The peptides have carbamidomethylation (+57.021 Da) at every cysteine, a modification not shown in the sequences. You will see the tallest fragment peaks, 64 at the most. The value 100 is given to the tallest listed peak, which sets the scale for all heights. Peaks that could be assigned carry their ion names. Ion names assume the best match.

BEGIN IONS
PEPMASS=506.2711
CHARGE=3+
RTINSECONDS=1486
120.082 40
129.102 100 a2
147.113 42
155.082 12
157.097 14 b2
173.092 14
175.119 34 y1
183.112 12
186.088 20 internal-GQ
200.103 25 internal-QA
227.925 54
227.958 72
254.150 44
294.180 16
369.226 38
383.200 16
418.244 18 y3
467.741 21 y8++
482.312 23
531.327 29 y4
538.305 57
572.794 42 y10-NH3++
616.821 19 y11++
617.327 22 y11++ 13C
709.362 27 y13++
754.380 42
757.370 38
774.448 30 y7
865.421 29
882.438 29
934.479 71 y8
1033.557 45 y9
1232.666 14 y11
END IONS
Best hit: VGQAQVCGSVLKDR
Est. probability: 99%
Formula: C62H109N21O21S | Calculated mass: 1515.7828 Da | Protein: Syntaphilin (Snph, Q80U23) | Protein's organism: Mus musculus | Observed mass: 1515.791 Da

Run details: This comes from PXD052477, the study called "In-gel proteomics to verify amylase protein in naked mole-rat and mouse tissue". Species listed for the study: Mus musculus and Heterocephalus glaber. Recorded for this sample: extract: in-gel tryptic digest. Proteins were proteolysed with trypsin. MS instrument: Orbitrap Exploris 480 | fragmentation: HCD.